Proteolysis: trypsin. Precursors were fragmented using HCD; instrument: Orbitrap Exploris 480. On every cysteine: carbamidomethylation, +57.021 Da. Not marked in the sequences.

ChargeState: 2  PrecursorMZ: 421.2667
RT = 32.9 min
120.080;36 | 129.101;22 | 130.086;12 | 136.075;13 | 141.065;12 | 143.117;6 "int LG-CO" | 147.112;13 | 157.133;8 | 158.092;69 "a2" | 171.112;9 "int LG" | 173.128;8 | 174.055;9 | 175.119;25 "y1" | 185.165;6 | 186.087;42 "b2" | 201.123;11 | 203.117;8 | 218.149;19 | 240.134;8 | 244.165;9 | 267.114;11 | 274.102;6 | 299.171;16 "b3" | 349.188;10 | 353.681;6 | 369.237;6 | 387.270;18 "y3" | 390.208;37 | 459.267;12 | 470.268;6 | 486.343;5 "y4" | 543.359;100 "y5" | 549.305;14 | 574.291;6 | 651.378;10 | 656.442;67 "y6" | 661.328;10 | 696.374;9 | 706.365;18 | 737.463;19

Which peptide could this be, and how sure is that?
NALGVIVR 99%

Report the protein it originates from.
Exocyst complex component 2 (sec-5, Q22706), residues 273 to 280.

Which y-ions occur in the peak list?
y1, y3, y4, y5 and y6.

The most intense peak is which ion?
The peak at m/z 543.359 is assigned to y5, which represents the last 5 residues (GVIVR), charge 1+.